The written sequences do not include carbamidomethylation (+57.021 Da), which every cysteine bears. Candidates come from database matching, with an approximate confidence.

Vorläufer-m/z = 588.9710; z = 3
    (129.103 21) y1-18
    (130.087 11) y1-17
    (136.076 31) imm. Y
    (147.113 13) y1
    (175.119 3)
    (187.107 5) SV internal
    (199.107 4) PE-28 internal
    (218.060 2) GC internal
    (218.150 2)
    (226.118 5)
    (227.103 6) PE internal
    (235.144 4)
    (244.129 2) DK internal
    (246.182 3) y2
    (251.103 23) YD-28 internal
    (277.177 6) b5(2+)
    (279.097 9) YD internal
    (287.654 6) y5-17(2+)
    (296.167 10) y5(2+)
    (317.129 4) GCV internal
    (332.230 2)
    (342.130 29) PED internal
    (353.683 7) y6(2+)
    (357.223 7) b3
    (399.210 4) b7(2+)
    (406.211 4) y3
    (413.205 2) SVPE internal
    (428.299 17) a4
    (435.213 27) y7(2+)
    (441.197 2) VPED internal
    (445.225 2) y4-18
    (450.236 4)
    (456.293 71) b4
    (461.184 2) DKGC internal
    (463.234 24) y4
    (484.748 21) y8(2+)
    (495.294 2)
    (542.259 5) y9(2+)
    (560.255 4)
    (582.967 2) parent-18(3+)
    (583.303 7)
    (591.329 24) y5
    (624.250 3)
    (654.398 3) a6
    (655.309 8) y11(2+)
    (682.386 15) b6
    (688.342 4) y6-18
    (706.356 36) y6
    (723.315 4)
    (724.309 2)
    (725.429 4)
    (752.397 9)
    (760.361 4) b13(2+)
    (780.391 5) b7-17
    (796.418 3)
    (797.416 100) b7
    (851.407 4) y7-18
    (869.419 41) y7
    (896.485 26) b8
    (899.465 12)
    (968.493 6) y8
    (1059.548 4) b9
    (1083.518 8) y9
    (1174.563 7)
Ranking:
#1 RISVPEDVYDKGCVK (0.99)
Formula: C76H125N21O25S | Precursor error: +2.0 ppm | Share of listed intensity explained: 89% | Protein: Acetyl-CoA carboxylase 2 (ACACB, O00763) | Protein's organism: Homo sapiens | Neutral mass: 1763.891 Da

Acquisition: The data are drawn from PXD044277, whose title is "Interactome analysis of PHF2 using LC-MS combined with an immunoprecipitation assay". The sample material stems from Homo sapiens. The study seeks proteins that interact with the histone demethylase PHF2 in liver cancer cells. HepG2 cells expressing Flag/SBP-tagged PHF2 were lysed, and PHF2 complexes were pulled down with either anti-Flag or streptavidin affinity beads, then identified by LC-MS/MS. Conditions of this sample: strain: HepG2; material: cells; genotype: overexpression of Flag/SBP-tagged PHF2; extract: streptavidin affinity pull-down; treatment: bait: Flag/SBP-PHF2. Digested with trypsin. MS instrument: Q Exactive | fragmentation: HCD.